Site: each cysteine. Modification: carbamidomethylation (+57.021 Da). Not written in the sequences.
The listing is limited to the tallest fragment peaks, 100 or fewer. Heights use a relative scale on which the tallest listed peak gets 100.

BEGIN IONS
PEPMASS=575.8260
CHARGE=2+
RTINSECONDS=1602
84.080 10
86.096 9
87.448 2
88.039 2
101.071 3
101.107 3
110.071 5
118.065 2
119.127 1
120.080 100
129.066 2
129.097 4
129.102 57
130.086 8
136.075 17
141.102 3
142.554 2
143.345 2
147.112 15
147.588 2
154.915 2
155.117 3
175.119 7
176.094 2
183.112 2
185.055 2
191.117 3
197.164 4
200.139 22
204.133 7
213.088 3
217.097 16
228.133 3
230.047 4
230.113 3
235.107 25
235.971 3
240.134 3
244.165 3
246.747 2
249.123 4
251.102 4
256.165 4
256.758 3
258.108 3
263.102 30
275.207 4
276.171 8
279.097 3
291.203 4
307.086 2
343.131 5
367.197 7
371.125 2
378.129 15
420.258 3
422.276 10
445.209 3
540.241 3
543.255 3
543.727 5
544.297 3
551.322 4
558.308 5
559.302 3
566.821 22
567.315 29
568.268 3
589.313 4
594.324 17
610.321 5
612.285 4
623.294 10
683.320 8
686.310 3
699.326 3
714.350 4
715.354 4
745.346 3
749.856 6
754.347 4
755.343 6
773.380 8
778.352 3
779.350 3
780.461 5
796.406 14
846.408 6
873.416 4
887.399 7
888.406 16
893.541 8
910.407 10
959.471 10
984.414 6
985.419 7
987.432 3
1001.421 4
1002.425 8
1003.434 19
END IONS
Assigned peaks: {"y1 +K": 147.112, "y2 +G": 204.133, "y3 +Y": 367.197, "y5 +AL": 551.322, "y7 +TK": 780.461, "y8 +L": 893.541, "b2 +QE": 258.108, "y1-H2O": 129.102, "y1-NH3": 130.086, "a1": 101.071, "a2": 230.113, "prec-H2O^2": 566.821, "prec-NH3^2": 567.315, "imm. K-NH3": 84.080, "imm. L/I": 86.096, "imm. K": 101.107, "imm. Y": 136.075}
ID: QELTKALYGK
Confidence: secure, 98%
Modified residues: none
Formula: C52H87N13O16
Calculated monoisotopic mass: 1149.6394 Da
Mass error: -1.7 ppm
Bond coverage: 6 of 9
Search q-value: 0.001
Observed mass: 1149.637 Da

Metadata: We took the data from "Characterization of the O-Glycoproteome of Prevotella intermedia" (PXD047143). Sample organism: Prevotella intermedia ATCC 25611 = DSM 20706. Recorded for this sample: strain: ATCC 25611. Protein cleavage by trypsin. Data acquired on Orbitrap Fusion Lumos.